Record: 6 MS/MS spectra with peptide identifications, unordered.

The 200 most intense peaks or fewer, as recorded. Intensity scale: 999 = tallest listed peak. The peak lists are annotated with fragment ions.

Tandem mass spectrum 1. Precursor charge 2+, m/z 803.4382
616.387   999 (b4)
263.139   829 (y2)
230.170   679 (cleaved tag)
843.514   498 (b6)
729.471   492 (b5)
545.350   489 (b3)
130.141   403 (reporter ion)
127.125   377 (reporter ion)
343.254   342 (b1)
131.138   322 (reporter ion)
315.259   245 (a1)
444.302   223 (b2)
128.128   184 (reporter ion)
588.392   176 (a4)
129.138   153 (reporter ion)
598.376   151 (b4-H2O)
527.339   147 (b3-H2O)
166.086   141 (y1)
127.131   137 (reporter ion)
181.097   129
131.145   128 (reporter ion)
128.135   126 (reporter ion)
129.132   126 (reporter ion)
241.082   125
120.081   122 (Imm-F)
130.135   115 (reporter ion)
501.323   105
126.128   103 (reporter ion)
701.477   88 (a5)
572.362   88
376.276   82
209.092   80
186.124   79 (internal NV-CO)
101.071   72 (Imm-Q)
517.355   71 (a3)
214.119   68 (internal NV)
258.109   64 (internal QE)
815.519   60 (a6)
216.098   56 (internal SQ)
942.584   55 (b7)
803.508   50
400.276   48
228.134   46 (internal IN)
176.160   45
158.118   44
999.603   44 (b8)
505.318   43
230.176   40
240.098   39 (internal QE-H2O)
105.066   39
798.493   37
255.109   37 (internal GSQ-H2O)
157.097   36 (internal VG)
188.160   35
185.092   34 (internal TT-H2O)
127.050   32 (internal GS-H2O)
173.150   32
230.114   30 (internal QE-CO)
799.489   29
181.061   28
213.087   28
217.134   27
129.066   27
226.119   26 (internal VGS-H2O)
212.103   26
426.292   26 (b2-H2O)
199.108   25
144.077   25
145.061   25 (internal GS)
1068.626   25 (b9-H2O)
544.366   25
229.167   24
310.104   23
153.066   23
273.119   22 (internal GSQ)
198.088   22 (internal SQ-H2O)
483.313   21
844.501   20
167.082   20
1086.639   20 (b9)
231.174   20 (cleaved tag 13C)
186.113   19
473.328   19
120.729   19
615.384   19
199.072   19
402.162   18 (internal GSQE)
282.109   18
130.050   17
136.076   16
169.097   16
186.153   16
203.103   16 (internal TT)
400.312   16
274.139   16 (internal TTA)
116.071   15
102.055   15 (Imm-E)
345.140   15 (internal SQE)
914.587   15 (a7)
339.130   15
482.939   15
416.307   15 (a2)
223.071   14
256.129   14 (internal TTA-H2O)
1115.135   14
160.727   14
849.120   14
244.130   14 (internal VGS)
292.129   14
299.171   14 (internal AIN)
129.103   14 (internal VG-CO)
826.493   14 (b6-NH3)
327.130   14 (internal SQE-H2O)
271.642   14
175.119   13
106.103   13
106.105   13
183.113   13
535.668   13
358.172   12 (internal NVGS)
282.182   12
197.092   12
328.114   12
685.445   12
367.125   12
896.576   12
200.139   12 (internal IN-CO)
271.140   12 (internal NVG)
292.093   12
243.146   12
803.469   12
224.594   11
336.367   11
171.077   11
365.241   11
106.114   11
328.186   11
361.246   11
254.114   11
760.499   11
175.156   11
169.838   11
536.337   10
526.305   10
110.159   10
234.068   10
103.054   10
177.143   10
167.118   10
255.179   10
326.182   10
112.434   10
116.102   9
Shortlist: {"[TMT6plex]-ITTAINVGSQEPF": "confident"}
Backbone bonds with an ion: 11 of 12; Neutral mass: 1604.862 Da; Peptide ends: one end was not made by the enzyme

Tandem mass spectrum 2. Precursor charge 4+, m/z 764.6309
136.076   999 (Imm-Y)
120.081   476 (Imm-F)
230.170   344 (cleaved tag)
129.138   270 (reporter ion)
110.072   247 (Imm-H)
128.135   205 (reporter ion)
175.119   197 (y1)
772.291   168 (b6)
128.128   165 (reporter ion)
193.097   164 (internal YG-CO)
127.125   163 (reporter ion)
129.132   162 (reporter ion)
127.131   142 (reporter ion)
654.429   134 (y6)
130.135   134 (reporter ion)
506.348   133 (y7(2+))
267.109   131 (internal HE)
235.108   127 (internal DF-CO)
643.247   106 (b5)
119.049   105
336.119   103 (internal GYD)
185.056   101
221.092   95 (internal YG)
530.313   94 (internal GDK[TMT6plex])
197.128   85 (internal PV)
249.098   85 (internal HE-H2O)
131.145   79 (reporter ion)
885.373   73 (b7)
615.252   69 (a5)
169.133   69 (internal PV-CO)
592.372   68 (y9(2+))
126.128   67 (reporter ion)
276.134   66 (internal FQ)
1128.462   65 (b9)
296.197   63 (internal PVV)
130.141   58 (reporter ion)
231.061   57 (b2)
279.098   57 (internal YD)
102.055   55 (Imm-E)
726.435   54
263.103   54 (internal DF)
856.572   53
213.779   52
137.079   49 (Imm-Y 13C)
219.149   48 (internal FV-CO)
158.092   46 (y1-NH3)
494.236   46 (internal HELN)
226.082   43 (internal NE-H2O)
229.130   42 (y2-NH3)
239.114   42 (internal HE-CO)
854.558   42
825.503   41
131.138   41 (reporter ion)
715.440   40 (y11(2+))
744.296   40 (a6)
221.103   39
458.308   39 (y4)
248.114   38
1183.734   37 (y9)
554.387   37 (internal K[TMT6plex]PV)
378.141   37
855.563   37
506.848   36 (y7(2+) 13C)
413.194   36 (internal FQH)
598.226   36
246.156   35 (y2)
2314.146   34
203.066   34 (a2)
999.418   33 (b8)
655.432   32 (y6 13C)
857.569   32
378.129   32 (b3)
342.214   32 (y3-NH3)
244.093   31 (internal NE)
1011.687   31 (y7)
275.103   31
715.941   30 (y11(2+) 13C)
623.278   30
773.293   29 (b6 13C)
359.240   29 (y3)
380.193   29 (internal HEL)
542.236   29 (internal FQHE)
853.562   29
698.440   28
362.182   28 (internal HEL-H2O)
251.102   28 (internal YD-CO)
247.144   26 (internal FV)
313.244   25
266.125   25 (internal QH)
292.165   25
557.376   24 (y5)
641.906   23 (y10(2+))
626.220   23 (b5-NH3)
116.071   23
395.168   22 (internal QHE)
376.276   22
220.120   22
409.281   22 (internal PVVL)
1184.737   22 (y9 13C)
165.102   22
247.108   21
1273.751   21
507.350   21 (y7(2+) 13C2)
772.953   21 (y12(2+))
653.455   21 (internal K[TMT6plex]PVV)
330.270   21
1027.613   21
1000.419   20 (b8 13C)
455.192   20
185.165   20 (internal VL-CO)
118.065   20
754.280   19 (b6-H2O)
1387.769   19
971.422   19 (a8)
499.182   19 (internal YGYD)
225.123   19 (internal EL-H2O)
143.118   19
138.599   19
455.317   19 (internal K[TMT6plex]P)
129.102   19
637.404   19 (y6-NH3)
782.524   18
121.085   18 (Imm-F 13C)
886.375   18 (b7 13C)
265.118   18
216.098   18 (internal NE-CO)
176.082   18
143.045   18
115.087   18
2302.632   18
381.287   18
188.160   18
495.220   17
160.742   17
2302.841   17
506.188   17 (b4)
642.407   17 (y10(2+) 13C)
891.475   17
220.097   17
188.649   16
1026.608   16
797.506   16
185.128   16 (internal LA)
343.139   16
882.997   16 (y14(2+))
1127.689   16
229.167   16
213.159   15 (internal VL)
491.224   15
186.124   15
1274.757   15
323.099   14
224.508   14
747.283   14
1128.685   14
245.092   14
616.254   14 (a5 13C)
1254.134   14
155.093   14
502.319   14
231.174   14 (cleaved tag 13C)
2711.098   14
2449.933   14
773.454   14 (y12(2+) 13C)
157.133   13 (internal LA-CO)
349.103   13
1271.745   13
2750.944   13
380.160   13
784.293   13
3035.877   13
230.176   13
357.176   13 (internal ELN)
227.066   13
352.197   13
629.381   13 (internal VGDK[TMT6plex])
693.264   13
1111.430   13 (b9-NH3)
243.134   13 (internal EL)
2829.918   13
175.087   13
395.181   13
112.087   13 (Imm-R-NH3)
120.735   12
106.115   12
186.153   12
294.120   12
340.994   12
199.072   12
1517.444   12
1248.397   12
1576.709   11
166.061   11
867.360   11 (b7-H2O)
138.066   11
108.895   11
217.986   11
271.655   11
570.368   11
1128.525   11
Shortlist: {"DDFQHELNEYGYDFVGDK[TMT6plex]PVVLAR": "confident"}
Backbone bonds with an ion: 20 of 23; Neutral mass: 3054.494 Da

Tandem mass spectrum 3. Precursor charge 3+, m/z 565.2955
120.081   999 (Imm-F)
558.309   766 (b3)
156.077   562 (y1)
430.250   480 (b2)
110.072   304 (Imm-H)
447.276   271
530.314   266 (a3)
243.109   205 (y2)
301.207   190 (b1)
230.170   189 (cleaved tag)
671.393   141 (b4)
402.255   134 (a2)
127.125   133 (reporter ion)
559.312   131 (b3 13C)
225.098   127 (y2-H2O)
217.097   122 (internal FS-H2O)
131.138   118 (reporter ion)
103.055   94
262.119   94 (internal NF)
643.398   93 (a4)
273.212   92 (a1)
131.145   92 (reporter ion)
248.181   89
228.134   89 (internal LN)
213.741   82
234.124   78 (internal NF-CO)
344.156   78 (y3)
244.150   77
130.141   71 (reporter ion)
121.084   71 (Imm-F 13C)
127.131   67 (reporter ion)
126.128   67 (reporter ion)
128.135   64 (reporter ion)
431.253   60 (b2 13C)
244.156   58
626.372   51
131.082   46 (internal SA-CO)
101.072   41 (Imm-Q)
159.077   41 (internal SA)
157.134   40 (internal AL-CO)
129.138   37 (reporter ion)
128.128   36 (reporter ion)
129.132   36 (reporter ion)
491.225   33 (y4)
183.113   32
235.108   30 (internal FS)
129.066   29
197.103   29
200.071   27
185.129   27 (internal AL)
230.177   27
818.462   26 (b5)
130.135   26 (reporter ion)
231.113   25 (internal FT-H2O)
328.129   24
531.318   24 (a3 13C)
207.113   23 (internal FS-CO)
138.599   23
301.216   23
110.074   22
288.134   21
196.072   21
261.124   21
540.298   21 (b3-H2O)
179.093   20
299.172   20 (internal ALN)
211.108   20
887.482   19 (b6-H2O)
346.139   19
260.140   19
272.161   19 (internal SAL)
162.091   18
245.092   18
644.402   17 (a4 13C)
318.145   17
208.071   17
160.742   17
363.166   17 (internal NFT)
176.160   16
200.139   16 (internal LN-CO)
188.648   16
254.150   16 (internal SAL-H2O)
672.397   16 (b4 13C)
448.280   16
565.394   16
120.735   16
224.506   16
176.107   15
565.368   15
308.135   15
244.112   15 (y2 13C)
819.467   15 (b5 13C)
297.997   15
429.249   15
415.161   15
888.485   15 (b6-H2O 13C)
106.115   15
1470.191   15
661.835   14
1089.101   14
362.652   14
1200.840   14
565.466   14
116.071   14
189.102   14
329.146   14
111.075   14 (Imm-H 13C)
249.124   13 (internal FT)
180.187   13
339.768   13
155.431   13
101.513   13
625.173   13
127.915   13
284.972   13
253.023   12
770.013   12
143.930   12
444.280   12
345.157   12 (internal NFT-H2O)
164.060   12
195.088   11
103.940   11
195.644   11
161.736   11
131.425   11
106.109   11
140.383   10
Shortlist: {"[TMT6plex]-AEQIFSALNFTSH": "confident"}
Backbone bonds with an ion: 9 of 12; Neutral mass: 1692.865 Da; Peptide ends: one end was not made by the enzyme

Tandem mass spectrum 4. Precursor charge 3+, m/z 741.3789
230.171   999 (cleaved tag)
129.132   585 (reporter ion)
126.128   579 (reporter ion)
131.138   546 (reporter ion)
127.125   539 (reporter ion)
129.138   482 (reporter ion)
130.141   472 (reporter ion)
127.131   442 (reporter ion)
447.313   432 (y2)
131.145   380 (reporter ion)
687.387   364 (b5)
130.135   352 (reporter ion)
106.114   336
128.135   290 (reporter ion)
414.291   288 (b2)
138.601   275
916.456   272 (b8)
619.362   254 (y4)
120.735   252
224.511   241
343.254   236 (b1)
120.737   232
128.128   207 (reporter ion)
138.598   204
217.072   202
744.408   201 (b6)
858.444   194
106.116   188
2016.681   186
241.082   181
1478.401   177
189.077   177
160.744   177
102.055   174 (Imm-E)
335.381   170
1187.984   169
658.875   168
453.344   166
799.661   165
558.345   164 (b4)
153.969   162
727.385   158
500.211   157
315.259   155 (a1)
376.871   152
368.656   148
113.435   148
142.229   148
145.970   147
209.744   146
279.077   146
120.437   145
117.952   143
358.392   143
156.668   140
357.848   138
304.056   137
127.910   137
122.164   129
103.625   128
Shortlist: {"[TMT6plex]-IASGEGGDEELTTNGDAK[TMT6plex]": "probable"}
Backbone bonds with an ion: 8 of 17; Neutral mass: 2221.115 Da

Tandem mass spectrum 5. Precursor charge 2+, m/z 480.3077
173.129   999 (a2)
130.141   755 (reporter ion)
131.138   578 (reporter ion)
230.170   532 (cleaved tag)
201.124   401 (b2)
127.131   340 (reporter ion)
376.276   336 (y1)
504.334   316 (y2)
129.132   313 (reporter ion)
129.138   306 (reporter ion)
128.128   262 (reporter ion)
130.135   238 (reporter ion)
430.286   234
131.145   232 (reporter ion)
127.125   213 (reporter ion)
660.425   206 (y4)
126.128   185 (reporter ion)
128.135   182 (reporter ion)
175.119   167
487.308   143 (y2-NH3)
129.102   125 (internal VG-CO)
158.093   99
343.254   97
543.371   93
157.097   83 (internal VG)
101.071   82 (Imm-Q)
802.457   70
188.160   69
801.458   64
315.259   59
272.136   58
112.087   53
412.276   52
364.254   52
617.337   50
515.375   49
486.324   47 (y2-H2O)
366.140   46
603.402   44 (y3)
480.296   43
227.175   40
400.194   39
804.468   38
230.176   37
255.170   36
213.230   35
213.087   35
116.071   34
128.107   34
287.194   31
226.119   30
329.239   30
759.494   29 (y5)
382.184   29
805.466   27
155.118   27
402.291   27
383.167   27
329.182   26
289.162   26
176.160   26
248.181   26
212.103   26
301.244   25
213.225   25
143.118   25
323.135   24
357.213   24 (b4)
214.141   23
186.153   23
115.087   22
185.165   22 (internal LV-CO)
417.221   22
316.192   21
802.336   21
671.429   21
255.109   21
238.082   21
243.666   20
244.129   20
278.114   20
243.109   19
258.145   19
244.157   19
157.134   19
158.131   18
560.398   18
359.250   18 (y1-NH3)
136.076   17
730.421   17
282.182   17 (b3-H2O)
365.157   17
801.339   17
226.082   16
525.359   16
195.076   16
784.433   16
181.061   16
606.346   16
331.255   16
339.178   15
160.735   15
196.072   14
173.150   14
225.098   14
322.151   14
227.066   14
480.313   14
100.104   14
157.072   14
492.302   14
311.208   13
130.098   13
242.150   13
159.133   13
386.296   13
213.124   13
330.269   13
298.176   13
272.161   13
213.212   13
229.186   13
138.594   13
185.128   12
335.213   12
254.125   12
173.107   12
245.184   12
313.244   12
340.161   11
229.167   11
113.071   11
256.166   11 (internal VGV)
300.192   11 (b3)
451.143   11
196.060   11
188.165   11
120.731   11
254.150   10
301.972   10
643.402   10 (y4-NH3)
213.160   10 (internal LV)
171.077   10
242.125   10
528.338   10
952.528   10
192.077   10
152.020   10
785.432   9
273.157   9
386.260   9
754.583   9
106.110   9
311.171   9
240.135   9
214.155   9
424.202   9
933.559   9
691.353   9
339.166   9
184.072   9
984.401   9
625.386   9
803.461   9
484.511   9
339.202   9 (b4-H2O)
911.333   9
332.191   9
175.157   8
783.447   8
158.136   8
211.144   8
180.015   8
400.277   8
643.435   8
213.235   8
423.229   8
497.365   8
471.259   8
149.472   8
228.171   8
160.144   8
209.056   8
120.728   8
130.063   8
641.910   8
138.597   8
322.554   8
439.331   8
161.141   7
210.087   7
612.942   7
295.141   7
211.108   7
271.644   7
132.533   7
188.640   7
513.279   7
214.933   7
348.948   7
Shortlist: {"SLVGVQK[TMT6plex]": "confident"}
Backbone bonds with an ion: 5 of 6; Neutral mass: 958.601 Da

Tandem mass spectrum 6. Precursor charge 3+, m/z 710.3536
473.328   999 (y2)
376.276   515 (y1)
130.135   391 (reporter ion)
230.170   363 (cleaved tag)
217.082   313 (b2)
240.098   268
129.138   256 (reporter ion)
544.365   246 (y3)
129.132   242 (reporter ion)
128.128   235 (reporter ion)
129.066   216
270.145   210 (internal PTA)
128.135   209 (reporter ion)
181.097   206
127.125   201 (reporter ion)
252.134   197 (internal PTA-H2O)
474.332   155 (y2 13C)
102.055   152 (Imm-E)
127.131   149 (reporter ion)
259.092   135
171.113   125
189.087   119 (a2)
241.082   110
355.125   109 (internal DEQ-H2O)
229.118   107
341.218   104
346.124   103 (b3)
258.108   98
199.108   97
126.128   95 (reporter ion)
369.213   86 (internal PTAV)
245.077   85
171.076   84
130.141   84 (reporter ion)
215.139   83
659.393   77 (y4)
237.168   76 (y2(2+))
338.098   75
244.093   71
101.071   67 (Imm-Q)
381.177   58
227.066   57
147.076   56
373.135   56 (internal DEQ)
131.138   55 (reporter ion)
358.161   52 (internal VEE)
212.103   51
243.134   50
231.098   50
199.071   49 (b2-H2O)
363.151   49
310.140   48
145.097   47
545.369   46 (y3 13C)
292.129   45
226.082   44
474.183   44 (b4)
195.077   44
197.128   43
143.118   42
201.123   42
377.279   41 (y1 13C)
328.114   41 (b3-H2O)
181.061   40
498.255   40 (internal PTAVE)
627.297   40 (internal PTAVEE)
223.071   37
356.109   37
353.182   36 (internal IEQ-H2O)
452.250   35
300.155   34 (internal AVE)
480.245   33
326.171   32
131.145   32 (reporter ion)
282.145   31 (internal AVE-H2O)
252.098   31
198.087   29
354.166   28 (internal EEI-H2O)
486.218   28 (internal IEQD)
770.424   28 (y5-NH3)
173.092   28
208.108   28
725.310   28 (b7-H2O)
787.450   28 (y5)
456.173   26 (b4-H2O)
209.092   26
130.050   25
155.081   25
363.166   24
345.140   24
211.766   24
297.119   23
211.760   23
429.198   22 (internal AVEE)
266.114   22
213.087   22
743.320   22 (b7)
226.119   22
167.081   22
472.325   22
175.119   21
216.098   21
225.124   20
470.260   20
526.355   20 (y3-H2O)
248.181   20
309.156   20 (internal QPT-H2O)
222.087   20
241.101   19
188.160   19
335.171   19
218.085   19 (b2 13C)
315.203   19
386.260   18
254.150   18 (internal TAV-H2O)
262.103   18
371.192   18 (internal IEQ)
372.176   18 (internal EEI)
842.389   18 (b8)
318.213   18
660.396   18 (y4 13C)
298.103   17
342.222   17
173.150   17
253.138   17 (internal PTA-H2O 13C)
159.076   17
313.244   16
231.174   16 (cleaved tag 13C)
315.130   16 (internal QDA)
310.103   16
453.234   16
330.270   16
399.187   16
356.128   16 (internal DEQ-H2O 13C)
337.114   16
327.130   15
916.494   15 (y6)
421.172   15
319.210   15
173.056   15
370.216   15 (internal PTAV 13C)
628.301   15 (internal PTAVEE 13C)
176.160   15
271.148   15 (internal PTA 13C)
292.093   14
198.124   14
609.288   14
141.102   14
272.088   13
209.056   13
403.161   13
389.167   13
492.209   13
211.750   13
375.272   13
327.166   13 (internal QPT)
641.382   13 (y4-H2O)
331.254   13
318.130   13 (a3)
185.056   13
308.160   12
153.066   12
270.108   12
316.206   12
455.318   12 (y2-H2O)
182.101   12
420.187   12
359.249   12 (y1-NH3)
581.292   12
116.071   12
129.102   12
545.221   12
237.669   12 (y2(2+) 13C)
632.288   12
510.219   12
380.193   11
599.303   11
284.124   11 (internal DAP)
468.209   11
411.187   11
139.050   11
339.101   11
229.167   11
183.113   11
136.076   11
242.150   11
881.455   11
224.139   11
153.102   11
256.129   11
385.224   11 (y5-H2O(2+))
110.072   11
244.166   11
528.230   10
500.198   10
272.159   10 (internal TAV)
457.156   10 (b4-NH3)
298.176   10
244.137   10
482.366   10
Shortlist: {"TDEQPTAVEEIEQDAPK[TMT6plex]": "confident"}
Backbone bonds with an ion: 11 of 16; Neutral mass: 2128.039 Da

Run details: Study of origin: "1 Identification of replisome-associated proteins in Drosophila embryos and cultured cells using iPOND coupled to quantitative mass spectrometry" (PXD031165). The origin of the sample is Drosophila melanogaster. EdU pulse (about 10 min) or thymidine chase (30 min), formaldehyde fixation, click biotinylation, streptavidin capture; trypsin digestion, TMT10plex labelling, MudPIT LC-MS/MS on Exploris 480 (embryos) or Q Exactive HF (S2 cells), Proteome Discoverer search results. Sample details: material: whole embryos; time: 3-5 h after egg laying (post-MZT); extract: iPOND streptavidin pull-down of EdU-labelled nascent chromatin; multiplexed conditions: EdU pulse and thymidine chase replicates. Cleavage enzyme: trypsin. Dissociation method: HCD.